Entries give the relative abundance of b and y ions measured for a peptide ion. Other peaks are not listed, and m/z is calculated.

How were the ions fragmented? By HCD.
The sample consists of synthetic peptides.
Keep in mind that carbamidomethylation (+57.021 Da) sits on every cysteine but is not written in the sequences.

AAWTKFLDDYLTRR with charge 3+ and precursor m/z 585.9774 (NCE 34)
143.081(1000) "b2"
175.119(1800) "y1"
273.180(100) "y4++"
329.161(800) "b3"
354.711(5000) "y5++"
412.225(3300) "y6++"
430.208(500) "b4"
432.268(300) "y3"
469.738(500) "y7++"
526.280(1400) "y8++"
545.352(200) "y4"
558.303(200) "b5"
599.814(6498) "y9++"
663.862(5698) "y10++"
705.372(900) "b6"
708.415(1000) "y5"
714.386(9999) "y11++"
791.407(200) "b13++"
807.425(3798) "y12++"
823.442(600) "y6"
842.944(500) "y13++"
933.483(100) "b8"
1048.510(100) "b9"

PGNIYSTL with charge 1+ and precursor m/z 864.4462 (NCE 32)
155.081(600) "b2"
233.150(500) "y2"
269.124(9999) "b3"
320.182(200) "y3"
382.208(4699) "b4"
483.245(200) "y4"
545.272(1600) "b5"
632.304(700) "b6"
733.352(200) "b7"

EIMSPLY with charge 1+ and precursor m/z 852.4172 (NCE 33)
182.081(600) "y1"
243.134(3200) "b2"
295.165(2500) "y2"
374.174(900) "b3"
392.218(9999) "y3"
461.206(500) "b4"
479.250(2500) "y4"
558.259(500) "b5"

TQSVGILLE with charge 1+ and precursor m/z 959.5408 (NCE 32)
230.114(9999) "b2"
261.145(3298) "y2"
317.146(5317) "b3"
473.235(3086) "b5"
586.320(5000) "b6"
699.404(2553) "b7"

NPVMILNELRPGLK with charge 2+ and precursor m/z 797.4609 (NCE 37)
147.113(300) "y1"
212.103(4299) "b2"
260.197(200) "y2"
311.171(8798) "b3"
317.218(200) "y3"
414.271(3200) "y4"
442.212(3401) "b4"
555.296(700) "b5"
570.372(800) "y5"
576.859(200) "y10++"
642.379(400) "y11++"
668.380(200) "b6"
683.456(3100) "y6"
740.439(300) "y13++"
812.499(1600) "y7"
926.542(5898) "y8"
1039.626(8998) "y9"
1152.710(7299) "y10"
1180.651(700) "b10"
1283.750(9999) "y11"
1382.819(1999) "y12"

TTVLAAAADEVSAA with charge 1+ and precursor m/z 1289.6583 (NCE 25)
302.171(500) "b3"
415.255(500) "b4"
486.292(1100) "b5"
557.329(4299) "b6"
628.366(5297) "b7"
662.299(500) "y7"
699.404(4399) "b8"
733.336(500) "y8"
804.373(500) "y9"
814.430(4399) "b9"
943.473(9999) "b10"
1042.542(5200) "b11"
1129.573(1899) "b12"
1200.611(1100) "b13"